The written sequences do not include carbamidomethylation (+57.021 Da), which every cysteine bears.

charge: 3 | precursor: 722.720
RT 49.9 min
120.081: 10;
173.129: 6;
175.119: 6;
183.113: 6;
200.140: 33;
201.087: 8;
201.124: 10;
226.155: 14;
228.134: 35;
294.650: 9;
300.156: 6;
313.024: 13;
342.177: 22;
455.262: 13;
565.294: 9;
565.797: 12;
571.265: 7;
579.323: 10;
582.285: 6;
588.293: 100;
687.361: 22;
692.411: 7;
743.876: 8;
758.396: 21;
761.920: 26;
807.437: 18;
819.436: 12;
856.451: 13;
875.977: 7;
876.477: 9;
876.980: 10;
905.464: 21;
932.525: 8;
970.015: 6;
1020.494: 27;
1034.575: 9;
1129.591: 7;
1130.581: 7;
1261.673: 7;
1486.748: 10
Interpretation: NLNLPKPQQIDFAVPANMR [0.99]
Modifications: none | Calculated monoisotopic mass: 2165.1415 Da | Explained intensity: 68% | Cleavages seen: 10 of 18 | Species: Homo sapiens | Neutral mass: 2165.138 Da | Order not fixed by the main ion series: N1-L2, P5-K6, P7-I10, P15-M18
What each peak is:
120.081: 10 <F immonium>;
173.129: 6 <none>;
175.119: 6 <y1>;
183.113: 6 <none>;
200.140: 33 <a2>;
201.087: 8 <none>;
201.124: 10 <none>;
226.155: 14 <PK internal>;
228.134: 35 <b2>;
294.650: 9 <y5^2>;
300.156: 6 <none>;
313.024: 13 <none>;
342.177: 22 <b3>;
455.262: 13 <b4>;
565.294: 9 <none>;
565.797: 12 <none>;
571.265: 7 <y5-NH3>;
579.323: 10 <PKPQQ internal>;
582.285: 6 <PQQID internal>;
588.293: 100 <y5>;
687.361: 22 <y6>;
692.411: 7 <PKPQQI internal>;
743.876: 8 <y13^2>;
758.396: 21 <y7>;
761.920: 26 <none>;
807.437: 18 <none>;
819.436: 12 <none>;
856.451: 13 <y15^2>;
875.977: 7 <none>;
876.477: 9 <none>;
876.980: 10 <none>;
905.464: 21 <y8>;
932.525: 8 <none>;
970.015: 6 <y17^2>;
1020.494: 27 <y9>;
1034.575: 9 <none>;
1129.591: 7 <none>;
1130.581: 7 <none>;
1261.673: 7 <none>;
1486.748: 10 <y13>

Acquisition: Biological source: Homo sapiens. These are HCD spectra.